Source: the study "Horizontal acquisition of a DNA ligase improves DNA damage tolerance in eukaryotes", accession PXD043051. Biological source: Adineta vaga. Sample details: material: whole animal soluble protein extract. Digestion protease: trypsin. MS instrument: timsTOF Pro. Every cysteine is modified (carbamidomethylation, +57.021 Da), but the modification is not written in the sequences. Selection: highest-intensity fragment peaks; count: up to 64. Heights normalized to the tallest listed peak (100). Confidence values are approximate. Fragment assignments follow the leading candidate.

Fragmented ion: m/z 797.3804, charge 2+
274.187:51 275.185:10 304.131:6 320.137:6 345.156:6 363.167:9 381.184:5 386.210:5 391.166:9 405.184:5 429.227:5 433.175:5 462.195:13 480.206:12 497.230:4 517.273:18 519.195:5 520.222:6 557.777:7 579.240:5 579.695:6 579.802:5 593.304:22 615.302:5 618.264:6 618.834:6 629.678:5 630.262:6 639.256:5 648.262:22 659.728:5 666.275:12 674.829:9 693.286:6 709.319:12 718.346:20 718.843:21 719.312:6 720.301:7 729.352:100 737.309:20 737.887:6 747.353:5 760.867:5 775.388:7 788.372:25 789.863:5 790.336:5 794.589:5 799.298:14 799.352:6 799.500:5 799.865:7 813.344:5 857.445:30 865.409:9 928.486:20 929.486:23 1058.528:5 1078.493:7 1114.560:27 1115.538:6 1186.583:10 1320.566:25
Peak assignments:
729.35,y6
274.19,y2
857.45,y7
1114.56,y10
788.37,prec-18^2+
1320.57,b13
929.49,y8 M+1
593.30,y11^2+
648.26,b7-18
718.84,y13^2+ M+1
737.31,b8
928.49,y8
718.35,y13^2+
517.27,y4
462.20,b5-18
480.21,b5
709.32,a8
666.28,b7
865.41,b9
674.83,y12^2+
391.17,b4-18
557.78,y10^2+
429.23,y7^2+
Interpretation: GTSYAGEAKPDQDVR
Confidence: almost certain
Elemental formula: C66H104N20O26
Theoretical neutral mass: 1592.7431 Da
Precursor error: +2.0 ppm
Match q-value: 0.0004